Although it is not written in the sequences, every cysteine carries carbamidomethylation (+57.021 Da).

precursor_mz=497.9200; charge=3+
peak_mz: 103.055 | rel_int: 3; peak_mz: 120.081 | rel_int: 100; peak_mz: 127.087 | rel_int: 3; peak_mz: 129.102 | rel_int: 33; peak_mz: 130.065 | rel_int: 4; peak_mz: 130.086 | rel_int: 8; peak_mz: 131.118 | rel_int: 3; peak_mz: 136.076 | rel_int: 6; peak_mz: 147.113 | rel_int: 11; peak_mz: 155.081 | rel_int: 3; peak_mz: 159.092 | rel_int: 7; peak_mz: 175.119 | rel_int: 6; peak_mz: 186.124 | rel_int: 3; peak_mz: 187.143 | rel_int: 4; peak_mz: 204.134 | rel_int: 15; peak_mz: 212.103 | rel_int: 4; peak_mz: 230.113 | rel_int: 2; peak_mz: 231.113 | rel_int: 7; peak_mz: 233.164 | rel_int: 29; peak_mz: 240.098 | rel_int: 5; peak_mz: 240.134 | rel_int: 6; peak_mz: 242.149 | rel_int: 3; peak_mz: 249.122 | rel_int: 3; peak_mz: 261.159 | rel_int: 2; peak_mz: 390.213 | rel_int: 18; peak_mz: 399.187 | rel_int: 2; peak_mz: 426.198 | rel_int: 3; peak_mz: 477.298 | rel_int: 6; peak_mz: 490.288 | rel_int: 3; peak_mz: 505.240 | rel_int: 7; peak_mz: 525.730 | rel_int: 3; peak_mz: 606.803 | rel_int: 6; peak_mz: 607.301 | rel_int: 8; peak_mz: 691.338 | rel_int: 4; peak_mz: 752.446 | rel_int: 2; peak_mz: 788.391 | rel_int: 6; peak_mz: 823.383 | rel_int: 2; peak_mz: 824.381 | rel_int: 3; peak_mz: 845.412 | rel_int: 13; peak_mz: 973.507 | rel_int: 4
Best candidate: FLQ(deam)EKGPSVDWGK (0.95)
Modified residues: deamidation on Q3
Calculated monoisotopic mass: 1490.7405 Da
Mass error: -1.6 ppm
Matched intensity: 76%
From protein: UTP--glucose-1-phosphate uridylyltransferase (UGP2, Q16851)
Protein positions: 65-77
Organism: Homo sapiens
Neutral mass: 1490.738 Da
Assigned peaks:
ion	m/z
imm F	120.081
y1-H2O	129.102
a2	233.164
y3	390.213
y2	204.134
y8	845.412
y1	147.113
y1-NH3	130.086
y11-H2O^2	607.301
imm W	159.092
y4	505.240
y7	788.391
y6	691.338
y9	973.507
y2-H2O	186.124
int. GP-CO	127.087
int. GP	155.081
int. PSVD	399.187
b2	261.159

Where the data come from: This one is from Homo sapiens. The peptides result from digestion with trypsin. Fragmentation by HCD.